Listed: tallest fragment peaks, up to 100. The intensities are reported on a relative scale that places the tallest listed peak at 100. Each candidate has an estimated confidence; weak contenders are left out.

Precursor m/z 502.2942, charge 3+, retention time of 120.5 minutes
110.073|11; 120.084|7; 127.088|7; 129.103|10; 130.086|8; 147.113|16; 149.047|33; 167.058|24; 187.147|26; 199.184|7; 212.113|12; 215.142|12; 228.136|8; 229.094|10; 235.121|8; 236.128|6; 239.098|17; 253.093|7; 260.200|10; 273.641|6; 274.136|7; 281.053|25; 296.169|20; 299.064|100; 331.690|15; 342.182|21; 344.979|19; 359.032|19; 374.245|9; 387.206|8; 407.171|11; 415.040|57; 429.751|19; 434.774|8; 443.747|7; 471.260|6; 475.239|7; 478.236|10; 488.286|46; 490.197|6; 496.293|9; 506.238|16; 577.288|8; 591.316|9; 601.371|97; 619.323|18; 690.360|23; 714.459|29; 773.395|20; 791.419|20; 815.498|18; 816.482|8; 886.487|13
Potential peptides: {"GPHDVLATLLNNLK": "99%"}
Monoisotopic mass: 1503.8409 Da
Precursor mass error: +13.2 ppm
Explained intensity: 55%
Protein: Splicing factor 3B subunit 1 (SF3B1, O75533)
Location: 1089-1102
Species: Homo sapiens
Precursor neutral mass: 1503.861 Da
Cleavage: one end was not made by the enzyme
Peaks accounted for: 110.073 -> imm H; 127.088 -> a(2); 129.103 -> y(1)-18; 130.086 -> y(1)-17; 147.113 -> y(1); 187.147 -> internal TL-28; 215.142 -> internal TL; 228.136 -> internal LN; 229.094 -> internal NN; 235.121 -> internal PH; 236.128 -> y(4)-17^2; 253.093 -> internal HD; 260.200 -> y(2); 274.136 -> b(3)-18; 342.182 -> internal LNN; 374.245 -> y(3); 387.206 -> b(8)-18^2; 407.171 -> b(4); 434.774 -> y(8)-18^2; 443.747 -> b(9)-18^2; 471.260 -> y(4)-17; 488.286 -> y(4); 496.293 -> parent-18^3; 506.238 -> b(5); 601.371 -> y(5); 619.323 -> b(6); 690.360 -> b(7); 714.459 -> y(6); 773.395 -> b(8)-18; 791.419 -> b(8); 815.498 -> y(7); 886.487 -> b(9)-18

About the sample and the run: This one is from Homo sapiens. The protease used was trypsin. Instrument and fragmentation method: Q Exactive, HCD.